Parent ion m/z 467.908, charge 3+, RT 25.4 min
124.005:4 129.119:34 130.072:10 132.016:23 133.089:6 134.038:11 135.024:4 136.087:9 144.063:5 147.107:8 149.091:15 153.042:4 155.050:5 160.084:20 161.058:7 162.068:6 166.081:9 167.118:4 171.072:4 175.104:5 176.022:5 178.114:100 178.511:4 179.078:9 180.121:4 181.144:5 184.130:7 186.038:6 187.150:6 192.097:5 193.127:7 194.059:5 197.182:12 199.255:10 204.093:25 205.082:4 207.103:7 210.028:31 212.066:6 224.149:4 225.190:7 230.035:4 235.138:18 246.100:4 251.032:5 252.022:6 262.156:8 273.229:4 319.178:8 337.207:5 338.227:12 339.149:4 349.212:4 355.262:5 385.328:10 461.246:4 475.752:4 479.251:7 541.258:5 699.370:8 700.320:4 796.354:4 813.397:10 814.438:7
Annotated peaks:
y2 +SR: 262.156
y3 +G: 319.178
y3²⁺: 160.084
y5 +AA: 461.246
b8: 699.370
y11-H2O: 813.397
Candidate peptides:
* GAELLSAGAGGGAAGSR: tentative
* SSRAGSPGLETPSR: speculative
The fragments do not clearly separate these candidates.

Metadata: Proteolytic enzyme: trypsin. Tandem mass spectra were obtained by HCD.